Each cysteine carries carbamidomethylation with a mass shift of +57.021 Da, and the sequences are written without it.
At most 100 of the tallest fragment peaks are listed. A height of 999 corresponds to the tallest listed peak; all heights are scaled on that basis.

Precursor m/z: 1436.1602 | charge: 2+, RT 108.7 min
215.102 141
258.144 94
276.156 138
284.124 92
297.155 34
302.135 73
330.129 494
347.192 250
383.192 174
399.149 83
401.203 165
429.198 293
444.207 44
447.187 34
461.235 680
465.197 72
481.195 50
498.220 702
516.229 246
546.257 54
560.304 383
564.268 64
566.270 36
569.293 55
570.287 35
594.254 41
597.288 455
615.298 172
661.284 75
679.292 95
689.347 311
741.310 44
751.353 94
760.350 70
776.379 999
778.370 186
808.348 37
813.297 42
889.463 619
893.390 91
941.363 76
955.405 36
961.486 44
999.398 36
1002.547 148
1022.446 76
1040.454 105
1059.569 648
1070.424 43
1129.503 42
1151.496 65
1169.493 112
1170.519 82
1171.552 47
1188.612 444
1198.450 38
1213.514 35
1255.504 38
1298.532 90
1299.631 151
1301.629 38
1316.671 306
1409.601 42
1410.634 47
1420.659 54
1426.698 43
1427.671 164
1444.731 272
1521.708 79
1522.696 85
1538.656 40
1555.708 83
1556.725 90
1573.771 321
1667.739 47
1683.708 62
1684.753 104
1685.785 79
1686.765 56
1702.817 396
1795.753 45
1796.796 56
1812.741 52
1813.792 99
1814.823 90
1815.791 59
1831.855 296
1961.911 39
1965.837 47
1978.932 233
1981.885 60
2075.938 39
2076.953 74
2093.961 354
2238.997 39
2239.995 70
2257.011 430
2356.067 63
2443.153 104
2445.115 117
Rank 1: DVDVSVYDFEEEQQEGLLSEVNAEK (prob. 99%)
Modified residues: none | Formula: C123H187N29O50 | Calculated mass: 2870.2982 Da | Error: +2.7 ppm | Matched intensity: 78% | Bond coverage: 22 of 24 | Measured neutral mass: 2870.306 Da | Stretches of unproven order: D1-V2, E24-K25
Ions assigned: 776.379 -> y7; 498.220 -> b5-H2O; 461.235 -> y4; 1059.569 -> y10; 889.463 -> y8; 330.129 -> b3; 597.288 -> b6-H2O; 1188.612 -> y11; 2257.011 -> y19; 1702.817 -> y15; 560.304 -> y5; 2093.961 -> y18; 1573.771 -> y14; 689.347 -> y6; 1316.671 -> y12; 1831.855 -> y16; 429.198 -> b4; 1444.731 -> y13; 347.192 -> y3; 516.229 -> b5; 1978.932 -> y17; 615.298 -> b6; 401.203 -> a4; 1299.631 -> y12-NH3; 1002.547 -> y9; 215.102 -> b2; 276.156 -> y2; 1169.493 -> b10; 1040.454 -> b9; 258.144 -> y2-H2O; 893.390 -> b8; 1814.823 -> y16-NH3; 1298.532 -> b11; 1685.785 -> y15-NH3; 1022.446 -> b9-H2O; 2076.953 -> y18-H2O 13C; 302.135 -> a3; 465.197 -> internal SVYD; 2239.995 -> y19-NH3; 760.350 -> b7-H2O; 1151.496 -> b10-H2O; 2356.067 -> y20; 1683.708 -> b14; 1812.741 -> b15; 1965.837 -> b17-NH3; 444.207 -> y4-NH3; 1961.911 -> y17-NH3; 2075.938 -> y18-H2O; 2238.997 -> y19-H2O

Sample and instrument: Source species: Homo sapiens. Digestion: trypsin. Ion dissociation was performed by HCD.